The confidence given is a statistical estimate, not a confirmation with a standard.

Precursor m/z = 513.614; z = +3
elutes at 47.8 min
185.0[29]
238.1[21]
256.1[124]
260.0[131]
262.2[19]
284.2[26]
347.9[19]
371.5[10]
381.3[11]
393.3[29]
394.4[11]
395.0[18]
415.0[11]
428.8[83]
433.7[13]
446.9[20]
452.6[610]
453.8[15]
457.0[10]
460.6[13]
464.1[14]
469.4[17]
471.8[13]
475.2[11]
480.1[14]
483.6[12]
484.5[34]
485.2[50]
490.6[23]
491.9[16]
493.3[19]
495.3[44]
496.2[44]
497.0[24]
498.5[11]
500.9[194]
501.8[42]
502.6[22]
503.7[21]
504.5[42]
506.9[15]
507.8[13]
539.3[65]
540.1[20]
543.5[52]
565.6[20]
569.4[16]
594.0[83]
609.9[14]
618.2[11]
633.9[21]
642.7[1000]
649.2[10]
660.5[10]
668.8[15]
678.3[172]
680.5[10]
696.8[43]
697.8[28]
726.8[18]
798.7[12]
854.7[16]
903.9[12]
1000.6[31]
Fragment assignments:
1000.6,y9
500.9,y9^2+
565.6,y10^2+ +E
594.0,y11^2+ +G
642.7,y12^2+ +P
428.8,y12^3+
678.3,y13^2+ +A
185.0,b2 +SP
256.1,b3 +A
539.3,b6 +PGE
696.8,b14^2+
238.1,b3-H2O
452.6,y8^2+ or y13^3+
540.1,b6 iso1
Suggested sequence: SPAPGEPPFIKVGDK
Probability correct: 99%
Calculated monoisotopic mass: 1537.8140 Da | Backbone bonds with an ion: 6 of 14 | Neutral mass: 1537.820 Da

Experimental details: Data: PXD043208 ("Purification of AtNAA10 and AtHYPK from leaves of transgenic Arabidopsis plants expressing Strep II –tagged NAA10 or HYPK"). Sampled organism(s): Arabidopsis thaliana. Sample conditions: material: leaf; time: 6 weeks after germination; medium: soil, short-day; extract: Strep-Tactin XT affinity pull-down eluate. Enzyme used for proteolysis: trypsin. Instrument and fragmentation method: Q Exactive HF, CID. Fragment m/z values are accurate only to about 0.5.